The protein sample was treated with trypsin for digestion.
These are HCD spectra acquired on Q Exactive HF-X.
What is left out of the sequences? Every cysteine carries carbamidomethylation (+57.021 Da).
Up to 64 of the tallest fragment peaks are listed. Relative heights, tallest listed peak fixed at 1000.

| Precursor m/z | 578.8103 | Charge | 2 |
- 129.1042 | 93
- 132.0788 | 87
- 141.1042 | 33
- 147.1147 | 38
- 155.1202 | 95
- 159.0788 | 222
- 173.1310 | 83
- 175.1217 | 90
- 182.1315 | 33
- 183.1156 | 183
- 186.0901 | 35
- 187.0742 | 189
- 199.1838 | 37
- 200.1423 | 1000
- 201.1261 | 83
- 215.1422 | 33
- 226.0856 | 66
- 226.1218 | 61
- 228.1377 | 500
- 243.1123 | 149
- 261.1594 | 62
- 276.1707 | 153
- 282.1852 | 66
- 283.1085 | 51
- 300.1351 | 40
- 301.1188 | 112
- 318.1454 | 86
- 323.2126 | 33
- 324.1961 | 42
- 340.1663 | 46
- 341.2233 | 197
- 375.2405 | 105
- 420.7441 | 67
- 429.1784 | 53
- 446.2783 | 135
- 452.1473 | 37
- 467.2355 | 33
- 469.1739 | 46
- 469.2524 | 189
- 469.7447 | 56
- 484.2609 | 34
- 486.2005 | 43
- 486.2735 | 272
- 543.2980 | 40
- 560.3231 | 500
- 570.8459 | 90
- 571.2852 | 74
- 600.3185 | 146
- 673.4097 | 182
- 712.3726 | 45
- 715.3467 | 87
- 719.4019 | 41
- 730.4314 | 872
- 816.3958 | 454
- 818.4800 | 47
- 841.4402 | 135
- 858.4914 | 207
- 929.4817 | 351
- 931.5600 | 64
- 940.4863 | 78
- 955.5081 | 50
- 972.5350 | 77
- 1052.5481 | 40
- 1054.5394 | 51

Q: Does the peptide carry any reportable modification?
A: Nope.

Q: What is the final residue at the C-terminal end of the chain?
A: K, lysine.

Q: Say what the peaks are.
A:
129.1042 → y_1-H2O
147.1147 → y_1
200.1423 → a_2
228.1377 → b_2
261.1594 → y_2
323.2126 → b_3-H2O
324.1961 → b_3-NH3
340.1663 → internal NPQ
341.2233 → b_3
486.2735 → y_4
600.3185 → y_5
715.3467 → y_6
816.3958 → y_7
929.4817 → y_8

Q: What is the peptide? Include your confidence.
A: NLITDNPQNK, 0.99
Looks chimeric with: DANQGINAVTR (2+, m/z 579.81): y_1 175.1217, b_2 187.0742, y_2 276.1707, b_3 301.1188, y_3 375.2405, b_4 429.1784, y_4 446.2783, b_5 486.2005, y_5 560.3231, y_6 673.4097, y_7 730.4314, y_8 858.4914, y_9 972.5350